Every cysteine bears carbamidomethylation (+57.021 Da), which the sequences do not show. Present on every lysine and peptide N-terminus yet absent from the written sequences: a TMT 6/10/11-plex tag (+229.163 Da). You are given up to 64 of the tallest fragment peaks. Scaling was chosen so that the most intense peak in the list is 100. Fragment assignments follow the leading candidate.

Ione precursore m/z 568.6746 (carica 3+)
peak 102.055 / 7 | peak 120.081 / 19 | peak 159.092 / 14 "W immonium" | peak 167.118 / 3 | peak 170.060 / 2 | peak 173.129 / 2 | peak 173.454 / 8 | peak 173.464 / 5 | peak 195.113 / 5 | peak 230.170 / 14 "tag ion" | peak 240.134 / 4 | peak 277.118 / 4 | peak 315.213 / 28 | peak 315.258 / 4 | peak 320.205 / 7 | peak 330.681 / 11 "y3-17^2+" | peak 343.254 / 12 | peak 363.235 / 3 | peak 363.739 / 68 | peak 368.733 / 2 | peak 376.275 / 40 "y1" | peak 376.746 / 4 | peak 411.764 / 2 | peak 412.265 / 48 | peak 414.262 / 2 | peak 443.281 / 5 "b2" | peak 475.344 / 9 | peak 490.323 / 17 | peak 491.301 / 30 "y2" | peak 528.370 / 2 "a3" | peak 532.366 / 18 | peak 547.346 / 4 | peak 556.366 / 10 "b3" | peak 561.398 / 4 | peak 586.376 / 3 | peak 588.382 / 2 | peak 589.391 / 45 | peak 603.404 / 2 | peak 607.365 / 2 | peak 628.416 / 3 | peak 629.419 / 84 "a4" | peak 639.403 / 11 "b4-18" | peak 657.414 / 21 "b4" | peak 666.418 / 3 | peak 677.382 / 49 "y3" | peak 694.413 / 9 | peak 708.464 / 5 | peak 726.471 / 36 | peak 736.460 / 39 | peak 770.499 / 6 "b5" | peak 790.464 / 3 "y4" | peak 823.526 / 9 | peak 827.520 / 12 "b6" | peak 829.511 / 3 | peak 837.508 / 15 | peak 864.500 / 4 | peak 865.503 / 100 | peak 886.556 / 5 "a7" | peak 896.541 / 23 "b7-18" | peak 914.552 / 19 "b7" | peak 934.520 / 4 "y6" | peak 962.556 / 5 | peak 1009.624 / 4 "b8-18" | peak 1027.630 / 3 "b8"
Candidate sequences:
#1 VNLTLGSIWDK | 99%
Calculated monoisotopic mass: 1703.0024 Da
Intensity explained: 39%
Cleavages seen: 9 of 10
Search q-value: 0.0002
Protein match: Isoform 2 of Neutral alpha-glucosidase AB (GANAB, Q14697-2)
Stretches of unproven order: V1-N2

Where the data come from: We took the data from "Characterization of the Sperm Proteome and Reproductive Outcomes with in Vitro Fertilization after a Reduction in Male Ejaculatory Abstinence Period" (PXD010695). Origin (species): Homo sapiens. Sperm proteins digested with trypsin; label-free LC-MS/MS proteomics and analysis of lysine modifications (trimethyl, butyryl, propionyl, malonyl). Sample details: material: sperm from semen; clinical group: normal. Proteins were digested with trypsin. Mass spectrometer Orbitrap Fusion, fragmentation HCD.